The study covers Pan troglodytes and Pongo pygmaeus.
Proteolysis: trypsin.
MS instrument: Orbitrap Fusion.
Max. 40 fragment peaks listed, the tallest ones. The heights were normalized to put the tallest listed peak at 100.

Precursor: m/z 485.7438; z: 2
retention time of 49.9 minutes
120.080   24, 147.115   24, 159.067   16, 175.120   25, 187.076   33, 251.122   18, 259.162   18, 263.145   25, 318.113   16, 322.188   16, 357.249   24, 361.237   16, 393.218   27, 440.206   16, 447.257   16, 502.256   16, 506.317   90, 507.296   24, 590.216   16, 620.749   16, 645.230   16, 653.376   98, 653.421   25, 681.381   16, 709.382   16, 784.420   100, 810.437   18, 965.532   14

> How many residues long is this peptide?
8 residues.

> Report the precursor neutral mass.
The expression (m/z − 1.00728) × 2 evaluates to 969.473 Da.

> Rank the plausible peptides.
GEMFLAFR
Assignment confidence: confident

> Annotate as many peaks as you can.
  784.420 y(6)
  653.376 y(5)
  506.317 y(4)
  393.218 y(3)
  175.120 y(1)
  120.080 immonium F
  318.113 b(3)
  322.188 y(2)

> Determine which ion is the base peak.
Ion: y(6). m/z: 784.420. Corresponds to the last 6 residues (MFLAFR), charge 1+.

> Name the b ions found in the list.
b3.

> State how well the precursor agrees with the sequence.
The m/z calculates to 485.7444, so the error is -1.2 ppm.

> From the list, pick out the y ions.
y1, y2, y3, y4, y5 and y6.